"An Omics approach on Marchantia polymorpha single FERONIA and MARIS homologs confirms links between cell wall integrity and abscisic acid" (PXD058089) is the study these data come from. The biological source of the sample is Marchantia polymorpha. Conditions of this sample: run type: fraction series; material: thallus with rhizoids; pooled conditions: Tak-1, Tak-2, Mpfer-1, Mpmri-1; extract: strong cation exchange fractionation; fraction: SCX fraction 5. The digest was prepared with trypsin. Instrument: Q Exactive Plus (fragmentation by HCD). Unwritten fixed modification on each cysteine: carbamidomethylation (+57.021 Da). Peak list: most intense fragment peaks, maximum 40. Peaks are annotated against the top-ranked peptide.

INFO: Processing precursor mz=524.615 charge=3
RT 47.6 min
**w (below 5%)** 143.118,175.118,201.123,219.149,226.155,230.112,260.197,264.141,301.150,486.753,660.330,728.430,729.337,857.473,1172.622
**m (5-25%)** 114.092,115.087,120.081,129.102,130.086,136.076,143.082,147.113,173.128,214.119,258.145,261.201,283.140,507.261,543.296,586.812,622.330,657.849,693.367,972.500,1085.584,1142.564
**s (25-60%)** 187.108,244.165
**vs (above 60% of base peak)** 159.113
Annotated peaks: 147.11 = y1, 244.17 = y2, 728.43 = y6, 857.47 = y7, 972.50 = y8, 486.75 = y8^2, 1085.58 = y9, 543.30 = y9^2, 1172.62 = y10, 586.81 = y10^2, 622.33 = y11^2, 657.85 = y12^2, 693.37 = y13^2, 187.11 = b2, 258.15 = b3, 129.10 = y1-18, 130.09 = y1-17, 226.16 = y2-18, 159.11 = a2, 115.09 = internal AA-28, 143.08 = internal AA, 173.13 = internal SL-28, 201.12 = internal SL, 214.12 = internal AAA, 230.11 = internal AAS, 301.15 = internal AAAS
Leading candidate: SVAAASLDEDKLQPK, probability 0.99
Elemental formula: C67H114N18O25
Share of listed intensity explained: 83%
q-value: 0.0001
From protein: UVR domain-containing protein (AXG93_1040s1440, A0A176VF56)
Position in protein: 342-356
Organism: Marchantia polymorpha
Order not fixed by the main ion series: S1-V2, D10-Q13